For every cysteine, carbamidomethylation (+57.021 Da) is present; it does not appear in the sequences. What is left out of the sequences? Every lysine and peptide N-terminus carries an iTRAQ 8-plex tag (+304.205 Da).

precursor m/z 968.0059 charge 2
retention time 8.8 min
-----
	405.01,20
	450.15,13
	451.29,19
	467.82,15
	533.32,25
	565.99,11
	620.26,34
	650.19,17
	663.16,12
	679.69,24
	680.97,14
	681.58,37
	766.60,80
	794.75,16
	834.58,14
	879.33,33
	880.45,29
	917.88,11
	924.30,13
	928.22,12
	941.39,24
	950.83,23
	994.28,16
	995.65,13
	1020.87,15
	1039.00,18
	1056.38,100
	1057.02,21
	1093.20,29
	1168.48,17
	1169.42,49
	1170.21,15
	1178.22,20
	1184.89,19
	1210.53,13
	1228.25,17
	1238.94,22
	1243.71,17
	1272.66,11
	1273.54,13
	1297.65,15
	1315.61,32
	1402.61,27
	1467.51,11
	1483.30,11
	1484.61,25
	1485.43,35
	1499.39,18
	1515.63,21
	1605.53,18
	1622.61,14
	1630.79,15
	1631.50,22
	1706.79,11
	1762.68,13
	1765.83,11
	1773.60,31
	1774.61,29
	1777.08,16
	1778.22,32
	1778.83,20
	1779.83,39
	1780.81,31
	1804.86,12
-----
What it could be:
1. NNSSSFDISNNK, probability 99%
Modified residues: only the fixed ones; Chemical formula: C67[13C]14H131N23[15N]2O29; Monoisotopic mass: 1933.9955 Da; Error: +0.9 ppm; Intensity explained: 28%; Backbone bonds with an ion: 6 of 11; Neutral mass: 1933.997 Da; Stretches of unproven order: N1-N2, S4-F6, S9-N11
Peak annotations: y1 451.29; y5 879.33; y9 1315.61; y10 1402.61; b2 533.32; b3 620.26; b6 941.39; b7 1056.38; b8 1169.42; b11 1484.61; y8-H2O 1210.53; b6-NH3 924.30; b11-NH3 1467.51

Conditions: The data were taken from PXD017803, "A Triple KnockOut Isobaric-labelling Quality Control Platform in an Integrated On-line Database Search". Sample origin: Saccharomyces cerevisiae. Yeast digests labelled with TMTpro following the SL-TMT protocol; analysed on Orbitrap Fusion/Fusion Lumos by real-time search SPS-MS3 or high-resolution MS2. Peptides were produced with trypsin as the protease. Frag. method: CID. Expect fragment mass errors of up to 0.5 m/z.